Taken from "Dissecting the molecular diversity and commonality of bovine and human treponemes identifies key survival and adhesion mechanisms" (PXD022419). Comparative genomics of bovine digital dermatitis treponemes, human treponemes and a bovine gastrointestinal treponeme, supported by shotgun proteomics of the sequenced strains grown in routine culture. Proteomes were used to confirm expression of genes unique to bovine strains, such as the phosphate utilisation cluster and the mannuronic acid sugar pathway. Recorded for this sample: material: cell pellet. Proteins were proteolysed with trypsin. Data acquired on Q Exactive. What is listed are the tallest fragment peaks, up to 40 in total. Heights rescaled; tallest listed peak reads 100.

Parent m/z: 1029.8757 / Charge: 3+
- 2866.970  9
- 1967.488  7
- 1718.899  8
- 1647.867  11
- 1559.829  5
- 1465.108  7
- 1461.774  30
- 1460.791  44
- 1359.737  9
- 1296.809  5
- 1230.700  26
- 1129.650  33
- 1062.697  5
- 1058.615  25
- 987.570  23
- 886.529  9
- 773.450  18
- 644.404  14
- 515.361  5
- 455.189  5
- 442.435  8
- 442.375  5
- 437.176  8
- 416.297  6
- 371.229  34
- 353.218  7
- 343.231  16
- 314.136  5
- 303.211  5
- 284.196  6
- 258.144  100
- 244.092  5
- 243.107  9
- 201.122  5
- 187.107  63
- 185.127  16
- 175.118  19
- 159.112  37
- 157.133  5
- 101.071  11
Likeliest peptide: SVALVQNQTVDQSASVTETAATIEEVIKR
Posterior probability: 99%
Modified residues: none
Formula: C130H223N37O49
Calculated mass: 3086.6095 Da
Error: -1.4 ppm
Intensity explained: 82%
From protein: Methyl-accepting chemotaxis protein (HMPREF9195_00042, A0AA87THI4)
Residues: 410-438
Neutral mass: 3086.605 Da
Stretches of unproven order: S1-V2, V5-V16
Identified fragments:
- 2866.970  9 <unassigned>
- 1967.488  7 <unassigned>
- 1718.899  8 <unassigned>
- 1647.867  11 <unassigned>
- 1559.829  5 <unassigned>
- 1465.108  7 <unassigned>
- 1461.774  30 <unassigned>
- 1460.791  44 <y13>
- 1359.737  9 <y12>
- 1296.809  5 <unassigned>
- 1230.700  26 <y11>
- 1129.650  33 <y10>
- 1062.697  5 <unassigned>
- 1058.615  25 <y9>
- 987.570  23 <y8>
- 886.529  9 <y7>
- 773.450  18 <y6>
- 644.404  14 <y5>
- 515.361  5 <y4>
- 455.189  5 <unassigned>
- 442.435  8 <unassigned>
- 442.375  5 <unassigned>
- 437.176  8 <unassigned>
- 416.297  6 <y3>
- 371.229  34 <b4>
- 353.218  7 <b4-H2O>
- 343.231  16 <a4>
- 314.136  5 <unassigned>
- 303.211  5 <y2>
- 284.196  6 <int VAL>
- 258.144  100 <b3>
- 244.092  5 <int DQ>
- 243.107  9 <int QN>
- 201.122  5 <int TV>
- 187.107  63 <b2>
- 185.127  16 <int AL>
- 175.118  19 <y1>
- 159.112  37 <a2>
- 157.133  5 <int AL-CO>
- 101.071  11 <Q immonium>